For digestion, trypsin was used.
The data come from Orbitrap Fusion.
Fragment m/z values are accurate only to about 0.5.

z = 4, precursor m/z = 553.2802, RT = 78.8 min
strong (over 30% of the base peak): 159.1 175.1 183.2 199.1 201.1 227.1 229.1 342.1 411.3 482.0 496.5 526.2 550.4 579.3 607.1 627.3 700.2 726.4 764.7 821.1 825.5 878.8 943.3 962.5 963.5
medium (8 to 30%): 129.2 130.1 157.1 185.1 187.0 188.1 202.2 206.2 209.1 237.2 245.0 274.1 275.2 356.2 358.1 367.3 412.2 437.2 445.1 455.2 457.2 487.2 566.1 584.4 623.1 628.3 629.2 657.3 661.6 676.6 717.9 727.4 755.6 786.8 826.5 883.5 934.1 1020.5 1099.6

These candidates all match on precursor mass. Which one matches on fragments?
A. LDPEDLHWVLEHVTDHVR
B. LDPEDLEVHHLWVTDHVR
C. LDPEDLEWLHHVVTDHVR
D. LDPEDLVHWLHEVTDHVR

(C)
Series b and y, matched ions: 17 for A, 18 for B, 23 for C and 17 for D.

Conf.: almost certain
Fragment annotation:
a(2)	201.1
y(3)	411.3
y(6)	726.4
y(8)(2+)	482.0
y(11)(2+)	700.2
y(5)	627.3
y(9)(2+)	550.4
y(7)	825.5
b(2)	229.1
Imm-W	159.1
y(8)	962.5
y(12)(2+)	764.7
y(4)	526.2
y(14)(2+)	878.8
y(1)	175.1
y(15)(2+)	943.3
y(13)(2+)	821.1
y(10)(2+)	607.1
y(8) iso1	963.5
y(16)(3+)	661.6
y(15)(3+)	629.2
y(6) iso1	727.4
y(7) iso1	826.5
y(9)(3+)	367.3
b(4)	455.2
y(3) iso1	412.2
y(12)-H2O(2+)	755.6
y(9)	1099.6
y(5) iso1	628.3
y(2)	274.1
y(15)-H2O(2+)	934.1
b(4)-H2O	437.2
y(1)-H2O	157.1
y(3)(2+)	206.2